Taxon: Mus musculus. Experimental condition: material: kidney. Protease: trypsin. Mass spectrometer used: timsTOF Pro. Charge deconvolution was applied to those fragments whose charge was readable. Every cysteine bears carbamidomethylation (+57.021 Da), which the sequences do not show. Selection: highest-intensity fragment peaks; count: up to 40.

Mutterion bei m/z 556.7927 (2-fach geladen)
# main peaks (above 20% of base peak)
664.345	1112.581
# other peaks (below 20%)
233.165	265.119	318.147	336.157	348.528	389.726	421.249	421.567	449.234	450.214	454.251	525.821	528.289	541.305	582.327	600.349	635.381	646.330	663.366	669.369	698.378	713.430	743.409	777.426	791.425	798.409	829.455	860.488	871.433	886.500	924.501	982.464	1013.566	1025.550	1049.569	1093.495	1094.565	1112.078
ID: STFIK(hib)QM(ox)R (0.85); STFLK(hib)QM(ox)R (0.05)
These differ only by I and L, which have the same mass.
Modified residues: hydroxyisobutyrylation on K5 and oxidation on M7
Molecular formula: C48H81N13O15S
Mass error: +1.1 ppm
Explained intensity: 74%
Bonds covered: 6 of 7
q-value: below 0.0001
Residues whose order the peaks leave open: M7-R8
Peak assignments for the first candidate:
- 318.147: b3-H2O
- 336.157: b3
- 449.234: b4
- 450.214: y3
- 600.349: y4-CH4SO
- 635.381: a5
- 663.366: b5
- 664.345: y4
- 713.430: y5-CH4SO
- 777.426: y5
- 791.425: b6
- 924.501: y6
- 1025.550: y7
- 1112.581: precursor